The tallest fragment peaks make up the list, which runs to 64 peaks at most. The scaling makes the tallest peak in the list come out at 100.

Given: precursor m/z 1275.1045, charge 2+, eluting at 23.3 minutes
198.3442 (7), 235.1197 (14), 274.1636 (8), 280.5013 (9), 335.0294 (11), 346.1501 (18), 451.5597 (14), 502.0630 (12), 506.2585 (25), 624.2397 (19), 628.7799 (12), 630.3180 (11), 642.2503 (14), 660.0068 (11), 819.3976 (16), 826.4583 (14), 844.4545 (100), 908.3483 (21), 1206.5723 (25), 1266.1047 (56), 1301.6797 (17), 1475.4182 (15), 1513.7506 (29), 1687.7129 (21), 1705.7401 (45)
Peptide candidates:
- HPEYDHEKPDQSEIPLQSGTNK (confidence 90%)
Precursor error: +4.5 ppm; Intensity explained: 70%; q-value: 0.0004; Precursor neutral mass: 2548.194 Da
Peak assignments:
y5	506.2585
y8	844.4545
y12	1301.6797
y14	1513.7506
y21++	1206.5723
b2	235.1197
b5	642.2503
b7	908.3483
b14	1705.7401
b3-H2O	346.1501
b5-H2O	624.2397
p-H2O++	1266.1047

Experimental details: Digested with trypsin. Fragment ions were generated by HCD.